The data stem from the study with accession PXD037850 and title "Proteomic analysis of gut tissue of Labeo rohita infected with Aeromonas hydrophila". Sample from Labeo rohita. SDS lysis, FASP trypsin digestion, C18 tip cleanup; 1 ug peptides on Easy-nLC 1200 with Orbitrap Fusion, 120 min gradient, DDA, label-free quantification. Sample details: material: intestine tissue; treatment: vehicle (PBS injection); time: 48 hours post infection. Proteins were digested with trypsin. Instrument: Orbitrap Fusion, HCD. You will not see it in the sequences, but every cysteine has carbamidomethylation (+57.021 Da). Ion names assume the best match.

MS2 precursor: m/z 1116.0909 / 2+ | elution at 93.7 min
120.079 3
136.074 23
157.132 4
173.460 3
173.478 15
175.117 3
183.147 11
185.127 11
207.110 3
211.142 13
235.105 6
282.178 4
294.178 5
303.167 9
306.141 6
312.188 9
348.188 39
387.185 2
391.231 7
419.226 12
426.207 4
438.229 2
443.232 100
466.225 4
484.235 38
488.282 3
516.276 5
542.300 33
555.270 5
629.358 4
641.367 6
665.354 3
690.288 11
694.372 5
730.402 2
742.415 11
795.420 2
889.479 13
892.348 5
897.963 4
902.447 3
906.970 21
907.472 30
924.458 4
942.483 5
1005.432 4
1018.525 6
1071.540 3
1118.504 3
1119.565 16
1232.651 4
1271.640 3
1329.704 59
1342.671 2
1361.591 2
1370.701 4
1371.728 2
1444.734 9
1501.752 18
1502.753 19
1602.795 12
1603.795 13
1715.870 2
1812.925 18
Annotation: {"175.117": "y1 +R", "443.232": "y4 +PGN", "542.300": "y5 +V", "641.367": "y6 +V", "742.415": "y7 +T", "889.479": "y8 +F", "1018.525": "y9 +E", "1119.565": "y10 +T", "1232.651": "y11 +I", "1329.704": "y12 +P", "665.354": "y12²⁺", "1444.734": "y13 +D", "1501.752": "y14 +G", "1602.795": "y15 +T", "1715.870": "y16 +L", "1812.925": "y17 +P", "906.970": "y17²⁺", "942.483": "y18²⁺ +A", "185.127": "b2 +IA", "348.188": "b3 +Y", "419.226": "b4 +A", "516.276": "b5 +P", "629.358": "b6 +L", "730.402": "b7 +T", "902.447": "b9 +GD", "1342.671": "b13", "426.207": "y4-NH3", "897.963": "y17-H2O²⁺", "157.132": "a2", "391.231": "a4", "488.282": "a5", "183.147": "internal PL-CO", "207.110": "internal AY-CO", "211.142": "internal PL", "235.105": "internal AY", "282.178": "internal APL", "294.178": "internal PLT-H2O", "306.141": "internal AYA", "312.188": "internal PLT", "387.185": "internal LTGD", "484.235": "internal PLTGD", "120.079": "imm(F)", "136.074": "imm(Y)", "907.472": "y17²⁺ 13C", "1502.753": "y14 13C", "1603.795": "y15 13C"}
Match: IAYAPLTGDPITEFTVVPGNR, very high
Precursor error: +1.7 ppm | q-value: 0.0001 | Observed mass: 2230.167 Da
Looks chimeric with: GYFDEEMNEILSDPDDDTK/2 at m/z 1116.96, with y6 690.288, y8 892.348, y9 1005.432, y10 1118.504, y12 1361.591